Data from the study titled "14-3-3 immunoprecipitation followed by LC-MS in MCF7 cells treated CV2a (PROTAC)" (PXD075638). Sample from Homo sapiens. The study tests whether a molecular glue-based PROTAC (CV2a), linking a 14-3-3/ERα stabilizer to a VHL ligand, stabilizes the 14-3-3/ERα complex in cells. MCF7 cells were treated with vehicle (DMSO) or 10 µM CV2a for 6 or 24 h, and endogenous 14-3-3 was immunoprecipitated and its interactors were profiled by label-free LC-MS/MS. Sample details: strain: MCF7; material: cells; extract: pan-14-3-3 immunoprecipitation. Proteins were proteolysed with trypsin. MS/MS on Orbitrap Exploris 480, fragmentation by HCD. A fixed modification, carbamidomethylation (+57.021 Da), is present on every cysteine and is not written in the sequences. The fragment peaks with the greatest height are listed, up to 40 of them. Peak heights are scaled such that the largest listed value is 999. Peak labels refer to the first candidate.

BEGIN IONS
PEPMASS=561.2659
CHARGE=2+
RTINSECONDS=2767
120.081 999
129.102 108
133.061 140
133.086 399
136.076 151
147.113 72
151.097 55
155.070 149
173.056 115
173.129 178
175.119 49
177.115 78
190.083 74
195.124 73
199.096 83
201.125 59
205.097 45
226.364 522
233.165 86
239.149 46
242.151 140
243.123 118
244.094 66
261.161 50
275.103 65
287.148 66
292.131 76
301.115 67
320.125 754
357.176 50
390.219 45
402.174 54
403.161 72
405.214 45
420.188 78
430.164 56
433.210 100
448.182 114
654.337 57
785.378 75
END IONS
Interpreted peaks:
133.061  y1 +N
190.083  y2 +G
261.161  b2 +FL
654.337  b6
785.378  b7 +M
173.056  y2-NH3
320.125  y3-NH3
233.165  a2
205.097  internal-FG
120.081  F immonium
Peptide call: FLGHAQMFGN
Match probability: 99%
PTMs: none
Theoretical neutral mass: 1120.5124 Da
Precursor error: +4.3 ppm
Matched intensity: 43%
Source protein: Phosphatidylinositol 4-phosphate 3-kinase C2 domain-containing subunit beta (PIK3C2B, O00750)
Residues: 1217-1226
Precursor neutral mass: 1120.517 Da